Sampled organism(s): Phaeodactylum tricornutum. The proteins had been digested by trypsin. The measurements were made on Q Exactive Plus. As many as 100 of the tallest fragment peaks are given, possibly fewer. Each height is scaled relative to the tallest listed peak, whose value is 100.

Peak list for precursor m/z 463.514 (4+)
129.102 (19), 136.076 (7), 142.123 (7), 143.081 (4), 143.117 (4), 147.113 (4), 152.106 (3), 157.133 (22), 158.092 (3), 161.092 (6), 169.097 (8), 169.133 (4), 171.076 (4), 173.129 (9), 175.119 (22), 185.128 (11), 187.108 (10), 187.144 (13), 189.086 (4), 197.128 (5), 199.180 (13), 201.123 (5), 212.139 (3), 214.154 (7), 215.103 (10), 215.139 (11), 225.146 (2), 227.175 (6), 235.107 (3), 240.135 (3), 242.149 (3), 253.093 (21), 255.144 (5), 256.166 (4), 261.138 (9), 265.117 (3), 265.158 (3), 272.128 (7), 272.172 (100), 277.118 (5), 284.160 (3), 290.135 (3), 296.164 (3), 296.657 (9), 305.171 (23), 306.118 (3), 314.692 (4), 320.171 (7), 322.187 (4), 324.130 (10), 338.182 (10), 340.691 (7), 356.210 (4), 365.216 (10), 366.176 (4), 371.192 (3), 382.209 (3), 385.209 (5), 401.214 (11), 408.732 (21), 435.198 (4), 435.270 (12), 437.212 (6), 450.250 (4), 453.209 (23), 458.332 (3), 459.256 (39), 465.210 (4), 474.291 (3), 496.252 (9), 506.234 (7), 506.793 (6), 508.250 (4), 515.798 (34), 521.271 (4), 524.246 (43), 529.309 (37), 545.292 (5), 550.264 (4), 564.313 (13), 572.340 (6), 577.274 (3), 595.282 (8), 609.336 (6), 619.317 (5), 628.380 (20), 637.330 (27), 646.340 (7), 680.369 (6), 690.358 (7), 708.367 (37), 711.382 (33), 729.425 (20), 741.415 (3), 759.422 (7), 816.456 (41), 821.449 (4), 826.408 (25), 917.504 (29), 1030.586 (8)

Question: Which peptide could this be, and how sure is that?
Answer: {"SLHDALAILTSTVKEPR": 0.99}

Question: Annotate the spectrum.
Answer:
int AL-CO	157.133
y(1)-NH3	158.092
int TS-CO	161.092
int TS-H2O	171.076
a(2)	173.129
y(1)	175.119
int AL	185.128
int LT-CO	187.144
int TS	189.086
int LT-H2O	197.128
int IL-CO	199.180
b(2)	201.123
int LT	215.139
int IL	227.175
int HD	253.093
y(2)-NH3	255.144
int ALA	256.166
y(4)^2	265.158
y(2)	272.172
int TST	290.135
y(5)^2	314.692
b(3)-H2O	320.171
int HDA	324.130
b(3)	338.182
y(6)-H2O^2	356.210
y(6)^2	365.216
int LHD	366.176
int DALA	371.192
y(3)	401.214
y(7)^2	408.732
b(4)-H2O	435.198
int LHDA	437.212
y(8)-H2O^2	450.250
b(4)	453.209
y(8)^2	459.256
a(5)	496.252
b(5)-H2O	506.234
y(9)-H2O^2	506.793
y(9)^2	515.798
b(5)	524.246
y(4)	529.309
y(10)^2	572.340
a(6)	609.336
b(6)-H2O	619.317
y(5)	628.380
b(6)	637.330
a(7)	680.369
b(7)-H2O	690.358
b(7)	708.367
y(6)	729.425
y(7)	816.456
b(8)	821.449
y(8)	917.504
y(9)	1030.586

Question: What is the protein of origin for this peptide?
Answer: T-complex protein 1 subunit beta (PTTT1_LOCUS20718, A0A8J9S8C5), residues 38 to 54.

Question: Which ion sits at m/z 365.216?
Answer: The peak at m/z 365.216 is assigned to y(6)^2, which represents the last 6 residues (TVKEPR), charge 2+.